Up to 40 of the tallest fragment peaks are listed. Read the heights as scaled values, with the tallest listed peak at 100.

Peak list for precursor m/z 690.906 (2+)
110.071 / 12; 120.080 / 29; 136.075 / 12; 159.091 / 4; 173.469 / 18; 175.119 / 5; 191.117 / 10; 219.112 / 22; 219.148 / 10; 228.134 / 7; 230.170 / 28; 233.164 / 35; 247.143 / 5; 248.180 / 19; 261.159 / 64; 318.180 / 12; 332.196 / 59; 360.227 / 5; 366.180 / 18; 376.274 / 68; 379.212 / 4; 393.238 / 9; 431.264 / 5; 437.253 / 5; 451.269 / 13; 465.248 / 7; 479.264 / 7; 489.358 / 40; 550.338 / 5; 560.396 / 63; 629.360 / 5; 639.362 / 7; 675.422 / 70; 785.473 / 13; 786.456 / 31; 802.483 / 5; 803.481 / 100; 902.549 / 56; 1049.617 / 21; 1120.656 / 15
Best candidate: LFAFVQDALK[+229.1629]
Probability: 99%
Chemical formula: C64[13C]4H106N13[15N]O16
Calculated mass: 1379.8016 Da
Backbone bonds with an ion: 8 of 9
Protein match: coproporphyrinogen oxidase (CTHT_0005000, G0RY10)
Protein positions: 234-243
Species: Chaetomium thermophilum
Precursor neutral mass: 1379.797 Da
Order not fixed by the main ion series: L1-F2
Peak assignments:
803.48  y5
675.42  y4
376.27  y1
261.16  b2
560.40  y3
332.20  b3
902.55  y6
489.36  y2
233.16  a2
786.46  y5-NH3
120.08  immonium F
230.17  whole tag
219.11  int. FA
1049.62  y7
366.18  int. FAF
1120.66  y8
785.47  y5-H2O
451.27  a4
318.18  int. AFV
191.12  int. FA-CO
219.15  int. FV-CO
393.24  y5-H2O++
465.25  int. FAFV
479.26  b4
228.13  int. VQ
247.14  int. FV

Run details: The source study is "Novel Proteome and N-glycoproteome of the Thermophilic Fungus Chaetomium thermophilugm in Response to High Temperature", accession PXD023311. organism=Thermochaetoides thermophila. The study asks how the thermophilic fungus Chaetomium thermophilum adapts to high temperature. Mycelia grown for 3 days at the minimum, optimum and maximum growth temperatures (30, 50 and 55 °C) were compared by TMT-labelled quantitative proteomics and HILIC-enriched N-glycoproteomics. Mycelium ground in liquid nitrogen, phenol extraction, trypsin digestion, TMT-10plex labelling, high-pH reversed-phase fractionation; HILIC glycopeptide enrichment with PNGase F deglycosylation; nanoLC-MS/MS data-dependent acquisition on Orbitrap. Conditions of this sample: strain: CGMCC 3.17990; material: mycelium; medium: CCM medium; time: 3 days growth; temperature: 30, 50 and 55 °C mixed in one TMT set; fraction: 14. Peptides were produced with trypsin as the protease. Measured on Q Exactive Plus (HCD).